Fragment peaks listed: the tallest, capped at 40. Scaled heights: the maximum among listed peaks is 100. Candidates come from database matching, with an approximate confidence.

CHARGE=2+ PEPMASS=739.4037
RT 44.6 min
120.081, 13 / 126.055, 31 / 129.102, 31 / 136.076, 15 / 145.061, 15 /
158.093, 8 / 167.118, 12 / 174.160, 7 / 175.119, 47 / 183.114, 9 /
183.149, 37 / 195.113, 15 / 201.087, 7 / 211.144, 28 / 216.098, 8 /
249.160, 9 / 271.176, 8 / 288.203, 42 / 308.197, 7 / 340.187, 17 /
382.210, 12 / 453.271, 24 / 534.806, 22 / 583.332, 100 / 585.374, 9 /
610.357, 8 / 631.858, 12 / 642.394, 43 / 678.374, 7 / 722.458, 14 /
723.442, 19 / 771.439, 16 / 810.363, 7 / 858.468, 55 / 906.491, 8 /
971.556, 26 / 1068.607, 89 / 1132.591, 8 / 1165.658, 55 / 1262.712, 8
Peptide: SGAPPPLSEGPIISR
ID confidence: 98%
PTMs: none | Elemental formula: C65H108N18O21 | Source protein: Protein Obscurin (Obsc, A8DYP0) | Taxon: Drosophila melanogaster | Measured neutral mass: 1476.793 Da
Assignments:
175.119: y1
585.374: y5
642.394: y6
771.439: y7
858.468: y8
971.556: y9
1068.607: y10
534.806: y10(2+)
1165.658: y11
583.332: y11(2+)
1262.712: y12
631.858: y12(2+)
145.061: b2
216.098: b3
158.093: y1-NH3
167.118: int PP-CO
183.149: int PL-CO
195.113: int PP
211.144: int PL
308.197: int PPL

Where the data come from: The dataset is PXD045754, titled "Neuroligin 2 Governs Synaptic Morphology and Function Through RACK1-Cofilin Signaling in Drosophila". The sample under study is from Drosophila melanogaster. Sample conditions: extract: affinity pull-down. Digestion enzyme: trypsin. The instrument in this experiment was Q Exactive; ions were fragmented by HCD.